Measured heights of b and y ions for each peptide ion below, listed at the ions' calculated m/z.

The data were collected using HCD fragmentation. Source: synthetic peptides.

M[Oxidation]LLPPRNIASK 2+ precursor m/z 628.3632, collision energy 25
147.113	16	y1
234.145	12	y2
261.127	38	b2
305.182	5	y3
374.211	56	b3
441.761	21	y8²⁺
476.276	4	b8²⁺
498.303	15	y9²⁺
511.794	5	b9²⁺
785.463	5	y7
882.516	100	y8
951.544	4	b8
995.600	12	y9
1022.582	15	b9
1109.614	7	b10

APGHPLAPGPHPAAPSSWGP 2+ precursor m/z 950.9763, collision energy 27
363.178	100	b4
573.314	13	b6
630.288	50	y6
636.336	16	b14²⁺
644.352	57	b7
728.378	10	b16²⁺
769.891	21	y16²⁺
771.894	16	b17²⁺
838.421	21	y17²⁺
864.934	44	b18²⁺
866.931	29	y18²⁺
869.415	36	y9
893.445	77	b19²⁺
915.458	17	y19²⁺
1032.537	43	b11
1200.627	13	b13
1257.601	51	y13
1271.664	47	b14
1328.638	16	y14
1538.775	55	y16

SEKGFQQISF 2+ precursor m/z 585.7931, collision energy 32
166.086	77	y1
217.082	13	b2
253.118	100	y2
339.166	19	b6²⁺
345.177	3	b3
366.202	4	y3
402.198	5	b4
403.196	21	b7²⁺
459.738	3	b8²⁺
494.261	3	y4
503.254	7	b9²⁺
549.267	16	b5
622.320	1	y5
677.325	35	b6
805.384	61	b7
918.468	19	b8
954.504	5	y8
1005.500	4	b9

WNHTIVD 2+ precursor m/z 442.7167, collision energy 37
134.045	100	y1
233.113	60	y2
270.122	10	b4²⁺
301.130	12	b2
438.188	87	b3
539.236	80	b4
652.320	17	b5

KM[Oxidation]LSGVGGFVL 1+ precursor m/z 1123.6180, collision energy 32
276.138	17	b2
389.222	38	b3
476.254	50	b4
492.282	13	y5
533.275	39	b5
632.344	100	b6
648.372	20	y7
689.365	24	b7
735.404	24	y8
746.387	29	b8
848.488	26	y9
893.455	86	b9
992.523	90	b10

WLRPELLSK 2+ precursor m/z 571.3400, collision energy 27
147.113	43	y1
234.145	74	y2
300.171	2	b2
347.229	13	y3
398.229	4	b6²⁺
454.771	10	b7²⁺
456.272	12	b3
460.313	14	y4
498.287	10	b8²⁺
553.325	3	b4
682.367	22	b5
686.408	9	y6
795.451	41	b6
842.509	7	y7
908.535	100	b7
995.567	43	b8

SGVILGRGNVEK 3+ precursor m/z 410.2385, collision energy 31
145.061	20	b2
147.113	35	y1
244.129	21	b3
276.155	9	y2
357.213	4	b4
375.224	2	y3
380.209	21	y7²⁺
436.751	68	y8²⁺
493.293	100	y9²⁺
542.827	18	y10²⁺
546.288	3	y5
571.338	23	y11²⁺
759.411	24	y7
854.484	4	b9
872.495	26	y8
985.579	5	y9

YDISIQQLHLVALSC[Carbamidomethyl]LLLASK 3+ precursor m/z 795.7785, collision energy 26
147.113	3	y1
234.145	6	y2
279.098	37	b2
305.182	8	y3
392.182	9	b3
418.266	7	y4
446.252	1	y8²⁺
479.214	8	b4
502.794	1	y9²⁺
531.350	4	y5
549.783	2	b9²⁺
592.298	2	b5
606.325	5	b10²⁺
644.434	2	y6
655.859	3	b11²⁺
691.377	4	b12²⁺
712.918	7	y13²⁺
720.356	1	b6
747.919	1	b13²⁺
769.460	5	y14²⁺
804.465	7	y7
833.490	9	y15²⁺
891.497	19	y8
897.519	30	y16²⁺
954.061	29	y17²⁺
997.577	100	y18²⁺
1004.581	10	y9
1054.119	46	y19²⁺
1075.618	23	y10
1076.595	7	b19²⁺
1098.558	2	b9
1111.632	24	y20²⁺
1174.686	10	y11
1287.771	6	y12
1310.710	1	b11
1381.747	2	b12
1424.829	6	y13
1537.913	1	y14

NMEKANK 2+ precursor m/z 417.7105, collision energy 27
147.113	24	y1
246.091	25	b2
261.156	15	y2
332.193	31	y3
360.689	41	y6²⁺
375.133	11	b3
460.288	24	y4
574.265	6	b5
589.330	100	y5
688.308	9	b6
720.371	31	y6

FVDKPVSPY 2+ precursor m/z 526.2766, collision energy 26
182.081	90	y1
247.144	27	b2
279.134	100	y2
362.171	3	b3
366.166	17	y3
435.740	33	b8²⁺
490.266	7	b4
562.287	10	y5
686.387	16	b6
690.382	6	y6
773.419	62	b7
805.409	92	y7
904.477	14	y8

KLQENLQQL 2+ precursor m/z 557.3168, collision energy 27
132.102	13	y1
242.186	7	b2
260.160	46	y2
307.169	4	b5²⁺
363.711	21	b6²⁺
370.245	19	b3
388.219	8	y3
427.740	26	b7²⁺
491.769	23	b8²⁺
499.287	11	b4
501.303	1	y4
613.330	36	b5
615.346	1	y5
726.414	69	b6
854.473	100	b7
872.447	2	y7
982.532	24	b8

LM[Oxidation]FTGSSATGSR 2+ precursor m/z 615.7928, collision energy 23
175.119	2	y1
261.127	100	b2
319.172	7	y3
408.195	20	b3
412.199	1	y9²⁺
420.220	7	y4
485.733	4	y10²⁺
491.257	8	y5
509.243	12	b4
559.251	23	y11²⁺
566.264	4	b5
578.289	12	y6
653.296	2	b6
665.321	10	y7
722.343	30	y8
740.328	1	b7
811.365	1	b8
823.390	28	y9
912.413	1	b9
970.459	77	y10
1056.467	1	b11
1117.494	1	y11

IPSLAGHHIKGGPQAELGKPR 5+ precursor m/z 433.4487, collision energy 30
175.119	19	y1
211.144	11	b2
229.148	5	y4²⁺
272.172	44	y2
285.690	21	y5²⁺
298.176	7	b3
332.526	8	y9³⁺
350.211	7	y6²⁺
385.730	7	y7²⁺
400.267	9	y3
407.222	21	b8²⁺
413.239	8	y12³⁺
450.933	5	y13³⁺
457.288	100	y4
496.620	26	y14³⁺
498.285	14	y9²⁺
526.796	5	y10²⁺
542.306	17	y15³⁺
555.307	26	y11²⁺
561.313	34	y16³⁺
570.372	66	y5
584.992	99	y17³⁺
619.354	37	y12²⁺
622.687	47	y18³⁺
651.697	84	y19³⁺
675.896	22	y13²⁺
676.378	21	b7
699.415	31	y6
744.426	25	y14²⁺
770.452	31	y7
898.510	5	y8
1109.606	5	y11